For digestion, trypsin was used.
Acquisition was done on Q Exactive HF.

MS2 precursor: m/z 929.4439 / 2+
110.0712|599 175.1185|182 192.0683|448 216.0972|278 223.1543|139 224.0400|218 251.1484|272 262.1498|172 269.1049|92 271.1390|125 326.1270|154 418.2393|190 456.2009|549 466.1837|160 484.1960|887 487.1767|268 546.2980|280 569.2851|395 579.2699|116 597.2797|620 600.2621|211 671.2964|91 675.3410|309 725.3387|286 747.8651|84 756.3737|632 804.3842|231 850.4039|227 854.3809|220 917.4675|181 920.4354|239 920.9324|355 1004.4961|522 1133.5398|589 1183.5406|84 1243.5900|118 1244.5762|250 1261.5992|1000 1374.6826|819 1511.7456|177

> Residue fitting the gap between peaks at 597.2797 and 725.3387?
Here the gap is 128.0590, a match for glutamine (Q) with its residue mass of 128.0586.

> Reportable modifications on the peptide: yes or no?
No, none to report.

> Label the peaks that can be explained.
175.1185 y(1) | 262.1498 y(2) | 418.2393 y(4) | 546.2980 y(5) | 675.3410 y(6) | 804.3842 y(7) | 917.4675 y(8) | 1004.4961 y(9) | 1133.5398 y(10) | 1261.5992 y(11) | 1374.6826 y(12) | 1511.7456 y(13) | 756.3737 y(13)^2 | 850.4039 y(15)^2 | 216.0972 b(3) | 484.1960 b(5) | 597.2797 b(6) | 725.3387 b(7) | 854.3809 b(8) | 1183.5406 b(11) | 1243.5900 y(11)-18 | 1244.5762 y(11)-17 | 747.8651 y(13)-17^2 | 466.1837 b(5)-18 | 579.2699 b(6)-18 | 456.2009 a(5) | 569.2851 a(6) | 920.4354 precursor-18^2 | 920.9324 precursor-17^2 | 223.1543 int(HL-28) | 251.1484 int(HL) | 269.1049 int(MH) | 326.1270 int(GMH) | 110.0712 imm(H)

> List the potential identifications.
SAGMHLQESLEEQGVSR
P(correct): 99%

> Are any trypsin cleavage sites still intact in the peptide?
Missed sites: 0.

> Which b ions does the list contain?
b3, b5, b6, b7, b8 and b11.

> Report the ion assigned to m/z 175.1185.
Identity of m/z 175.1185: y(1) - the last residue (R), charge 1+.